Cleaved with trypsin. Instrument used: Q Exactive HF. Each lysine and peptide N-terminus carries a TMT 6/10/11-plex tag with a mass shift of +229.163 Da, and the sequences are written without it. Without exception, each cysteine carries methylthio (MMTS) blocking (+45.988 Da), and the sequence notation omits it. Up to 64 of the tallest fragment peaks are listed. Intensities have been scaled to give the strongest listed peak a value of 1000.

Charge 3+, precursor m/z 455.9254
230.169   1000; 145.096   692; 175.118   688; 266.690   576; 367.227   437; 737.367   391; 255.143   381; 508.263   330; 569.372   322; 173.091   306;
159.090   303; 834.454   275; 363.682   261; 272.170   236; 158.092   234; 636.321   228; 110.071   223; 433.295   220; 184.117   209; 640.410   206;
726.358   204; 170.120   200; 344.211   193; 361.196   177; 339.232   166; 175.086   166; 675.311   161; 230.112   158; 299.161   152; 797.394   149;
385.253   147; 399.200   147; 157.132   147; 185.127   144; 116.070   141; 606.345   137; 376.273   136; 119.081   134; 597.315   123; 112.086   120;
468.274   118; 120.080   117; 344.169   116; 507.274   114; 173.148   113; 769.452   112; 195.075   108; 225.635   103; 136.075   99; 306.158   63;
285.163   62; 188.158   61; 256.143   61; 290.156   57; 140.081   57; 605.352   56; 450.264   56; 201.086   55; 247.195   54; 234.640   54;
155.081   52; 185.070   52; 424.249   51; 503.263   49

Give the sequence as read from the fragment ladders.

A precursor at m/z 455.9254 with charge 3+ means a neutral mass of 1364.754 Da.

The y series is read from the C-terminus and starts from water plus a proton (19.018):
y1 175.118: +156.100 = R
y2 272.170: +97.052 = P
y3 385.253: +113.083 = L/I
y5 569.372: +184.119 = a gap that could be A + L/I
y6 640.410: +71.038 = A
y7 769.452: +129.042 = E
From the last y ion to the intact peptide (MH+): 596.31 = a gap, not read here

Starting from a proton (1.007), the b series reads from the N-terminus:
b1 367.227: +366.220 = H with the terminal +229.16
b2 468.274: +101.047 = T
b3 597.315: +129.041 = E
b4 726.358: +129.043 = E
b5 797.394: +71.036 = A

Sequence with mass gaps: HTEEA[184.119 Da]LPR. L stands for leucine or isoleucine, which have the same mass.

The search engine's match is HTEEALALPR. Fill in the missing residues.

The gap of 184.119 is LA, calculated 184.121.
Calculated mass 1364.762 Da; observed 1364.754 Da.

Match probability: 99%
Labelled peaks: imm H (110.071), imm R-17 (112.086), y(1)-17 (158.092), y(1) (175.118), b(1)^2 (184.117), b(2)-18^2 (225.635), cleaved tag (230.169), b(2)^2 (234.640), y(2)-17 (255.143), y(2) (272.170), b(3)-18^2 (290.156), b(3)^2 (299.161), a(1) (339.232), b(4)^2 (363.682), b(1) (367.227), y(3) (385.253), b(5)^2 (399.200), b(2)-18 (450.264), b(2) (468.274), y(5) (569.372), b(3) (597.315), y(6) (640.410), b(4) (726.358), y(7) (769.452), b(5) (797.394)